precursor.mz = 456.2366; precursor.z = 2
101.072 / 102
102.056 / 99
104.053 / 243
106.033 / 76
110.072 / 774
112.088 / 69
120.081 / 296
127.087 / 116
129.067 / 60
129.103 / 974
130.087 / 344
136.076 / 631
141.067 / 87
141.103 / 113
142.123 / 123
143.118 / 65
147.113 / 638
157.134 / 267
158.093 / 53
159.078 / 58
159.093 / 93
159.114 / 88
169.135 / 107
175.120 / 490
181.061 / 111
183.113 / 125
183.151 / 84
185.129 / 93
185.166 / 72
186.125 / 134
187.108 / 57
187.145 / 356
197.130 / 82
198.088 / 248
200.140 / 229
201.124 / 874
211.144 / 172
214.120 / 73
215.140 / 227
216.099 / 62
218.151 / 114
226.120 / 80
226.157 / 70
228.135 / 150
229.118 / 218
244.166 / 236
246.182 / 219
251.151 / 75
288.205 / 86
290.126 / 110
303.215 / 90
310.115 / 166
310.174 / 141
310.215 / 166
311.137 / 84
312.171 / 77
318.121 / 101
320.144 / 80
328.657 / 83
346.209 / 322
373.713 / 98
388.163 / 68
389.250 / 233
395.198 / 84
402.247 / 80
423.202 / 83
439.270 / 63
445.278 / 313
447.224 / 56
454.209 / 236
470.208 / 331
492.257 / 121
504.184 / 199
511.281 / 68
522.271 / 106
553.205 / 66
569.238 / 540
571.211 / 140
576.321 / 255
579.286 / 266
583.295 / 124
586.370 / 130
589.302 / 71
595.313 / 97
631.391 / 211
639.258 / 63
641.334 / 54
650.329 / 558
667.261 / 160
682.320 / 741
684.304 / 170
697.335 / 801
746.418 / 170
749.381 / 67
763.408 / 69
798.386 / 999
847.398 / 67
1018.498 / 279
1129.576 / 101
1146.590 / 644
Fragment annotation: 129.103 -> y1-H2O, 130.087 -> y1-NH3, 136.076 -> imm(Y), 147.113 -> y1, 187.145 -> a2, 197.130 -> b2-H2O, 215.140 -> b2, 310.174 -> y2, 388.163 -> int NIC[Carbamidomethyl], 470.208 -> y3, 583.295 -> y4, 697.335 -> y5, 798.386 -> y6
Possible identities: {"ITNIC[Carbamidomethyl]YK": "confident, 99%"}
PTMs: carbamidomethylation on C5
Elemental formula: C40H66N10O12S
Monoisotopic mass: 910.4582 Da
Mass error: +0.4 ppm
Backbone bonds with an ion: 6 of 6
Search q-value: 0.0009
Source protein: Formyltetrahydrofolate deformylase (purU, A0A7H8UG14)
Position in protein: 23-29

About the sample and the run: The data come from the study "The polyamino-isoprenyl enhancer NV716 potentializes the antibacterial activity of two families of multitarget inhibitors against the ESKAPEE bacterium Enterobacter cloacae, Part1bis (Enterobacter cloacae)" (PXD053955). Sample organism: Enterobacter cloacae. The sample: strain: ATCC 23355; material: cell lysate; extract: streptavidin enrichment of click-labelled proteins. Digestion of the proteins employed trypsin. Measured on Q Exactive Plus. Fragment m/z values are singly charged equivalents where a charge could be assigned, and as recorded otherwise.